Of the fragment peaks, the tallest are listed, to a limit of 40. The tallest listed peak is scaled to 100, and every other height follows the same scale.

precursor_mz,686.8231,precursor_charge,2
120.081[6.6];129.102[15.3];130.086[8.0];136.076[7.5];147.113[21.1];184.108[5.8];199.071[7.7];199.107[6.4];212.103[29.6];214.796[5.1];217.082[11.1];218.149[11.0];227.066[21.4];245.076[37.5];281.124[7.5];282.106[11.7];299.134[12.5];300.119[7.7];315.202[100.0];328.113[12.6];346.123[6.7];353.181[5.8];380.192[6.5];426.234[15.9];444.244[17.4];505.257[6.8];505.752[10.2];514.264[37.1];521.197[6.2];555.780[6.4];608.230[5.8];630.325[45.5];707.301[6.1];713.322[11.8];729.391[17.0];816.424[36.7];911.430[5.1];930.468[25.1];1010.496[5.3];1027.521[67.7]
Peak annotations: 129.102 (y1-H2O), 130.086 (y1-NH3), 147.113 (y1), 184.108 (internal-PN-CO), 199.107 (internal-TP), 212.103 (internal-PN), 217.082 (a2), 218.149 (y2), 227.066 (b2-H2O), 245.076 (b2), 281.124 (internal-PNS-H2O), 299.134 (internal-PNS), 315.202 (y3), 328.113 (b3-H2O), 346.123 (b3), 426.234 (y4-H2O), 444.244 (y4), 505.257 (y9-H2O++), 505.752 (y9-NH3++), 514.264 (y9++), 555.780 (y10-H2O++), 630.325 (y5), 713.322 (internal-PNSVWE), 729.391 (y6), 816.424 (y7), 930.468 (y8), 1010.496 (y9-NH3), 1027.521 (y9)
Leading candidate: EDTPNSVWEPAK
How sure: 99%
Modifications: none
Calculated monoisotopic mass: 1371.6307 Da
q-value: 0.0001
Source protein: Complement C1s subcomponent (C1S, P09871)
Location: 297-308
Taxon: Homo sapiens

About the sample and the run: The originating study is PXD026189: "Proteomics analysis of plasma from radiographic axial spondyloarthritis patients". Sample species: Homo sapiens. Experimental condition: material: depleted plasma; treatment: adalimumab; clinical group: axial spondyloarthritis, responder. Proteins were digested with trypsin. The mass spectrometer used for acquisition was Q Exactive HF.